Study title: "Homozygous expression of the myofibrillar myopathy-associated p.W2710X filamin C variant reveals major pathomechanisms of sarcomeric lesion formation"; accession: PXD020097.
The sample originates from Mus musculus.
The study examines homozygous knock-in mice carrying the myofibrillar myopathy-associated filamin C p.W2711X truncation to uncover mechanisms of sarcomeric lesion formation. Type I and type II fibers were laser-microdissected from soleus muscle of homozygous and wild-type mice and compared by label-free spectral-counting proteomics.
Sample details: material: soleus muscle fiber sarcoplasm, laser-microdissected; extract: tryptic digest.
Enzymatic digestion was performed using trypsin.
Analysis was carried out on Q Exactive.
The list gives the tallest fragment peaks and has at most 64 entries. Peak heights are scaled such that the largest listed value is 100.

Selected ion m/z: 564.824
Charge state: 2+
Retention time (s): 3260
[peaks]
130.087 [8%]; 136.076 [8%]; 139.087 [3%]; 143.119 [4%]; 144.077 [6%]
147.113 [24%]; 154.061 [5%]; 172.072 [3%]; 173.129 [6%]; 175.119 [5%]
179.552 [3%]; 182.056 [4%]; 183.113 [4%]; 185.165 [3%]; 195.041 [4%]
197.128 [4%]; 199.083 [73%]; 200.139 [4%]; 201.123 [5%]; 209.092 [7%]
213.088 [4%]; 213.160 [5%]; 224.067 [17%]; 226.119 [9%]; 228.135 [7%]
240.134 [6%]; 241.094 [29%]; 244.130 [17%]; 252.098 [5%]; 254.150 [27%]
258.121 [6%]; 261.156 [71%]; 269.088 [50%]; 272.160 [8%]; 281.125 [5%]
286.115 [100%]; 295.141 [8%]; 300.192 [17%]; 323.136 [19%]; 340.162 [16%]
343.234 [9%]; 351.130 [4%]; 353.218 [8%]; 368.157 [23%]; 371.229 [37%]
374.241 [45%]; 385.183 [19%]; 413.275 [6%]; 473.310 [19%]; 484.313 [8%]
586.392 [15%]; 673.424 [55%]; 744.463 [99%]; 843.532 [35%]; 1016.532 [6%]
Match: [Carbamidomethyl]-NNVASLVINK, 80%
Measured neutral mass: 1127.633 Da
Annotation: y1-NH3 = 130.087 | a1 = 144.077 | y1 = 147.113 | b1 = 172.072 | internal SL-CO = 173.129 | internal SL-H2O = 183.113 | internal LV-CO = 185.165 | internal IN-CO = 200.139 | internal SL = 201.123 | internal LV = 213.160 | internal IN = 228.135 | y2-NH3 = 244.130 | internal ASL-H2O = 254.150 | a2 = 258.121 | y2 = 261.156 | b2-NH3 = 269.088 | internal ASL = 272.160 | b2 = 286.115 | internal SLV = 300.192 | b3-NH3 = 368.157 | internal VASL = 371.229 | y3 = 374.241 | b3 = 385.183 | internal SLVI = 413.275 | y4 = 473.310 | y5 = 586.392 | y6 = 673.424 | y7 = 744.463 | y8 = 843.532